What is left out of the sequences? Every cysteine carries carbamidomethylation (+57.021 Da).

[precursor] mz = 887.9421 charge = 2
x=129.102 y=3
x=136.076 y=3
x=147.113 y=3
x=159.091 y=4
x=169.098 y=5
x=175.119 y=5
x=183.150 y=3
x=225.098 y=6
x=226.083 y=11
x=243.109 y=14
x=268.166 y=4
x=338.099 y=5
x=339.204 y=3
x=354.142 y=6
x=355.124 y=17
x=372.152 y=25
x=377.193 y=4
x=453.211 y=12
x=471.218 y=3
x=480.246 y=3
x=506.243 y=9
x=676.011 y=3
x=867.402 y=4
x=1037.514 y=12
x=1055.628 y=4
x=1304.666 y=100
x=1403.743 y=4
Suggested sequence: QNEVPAVAVVFDEAMR (99%)
Molecular formula: C77H123N21O25S
Precursor mass error: -1.3 ppm
Explained intensity: 88%
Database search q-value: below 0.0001
Neutral mass: 1773.870 Da
Annotated peaks: 169.098 internal-PA; 175.119 y(1); 225.098 b(2)-H2O; 226.083 b(2)-NH3; 243.109 b(2); 268.166 internal-VPA; 339.204 internal-PAVA; 354.142 b(3)-H2O; 355.124 b(3)-NH3; 372.152 b(3); 377.193 y(3); 453.211 b(4)-H2O; 471.218 b(4); 506.243 y(4); 867.402 y(7); 1037.514 y(9); 1304.666 y(12); 1403.743 y(13)

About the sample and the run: Organism(s): Microbacterium sp. Sample details: strain: HG3. Proteins were digested with trypsin. The experiment used Q Exactive HF as its mass spectrometer.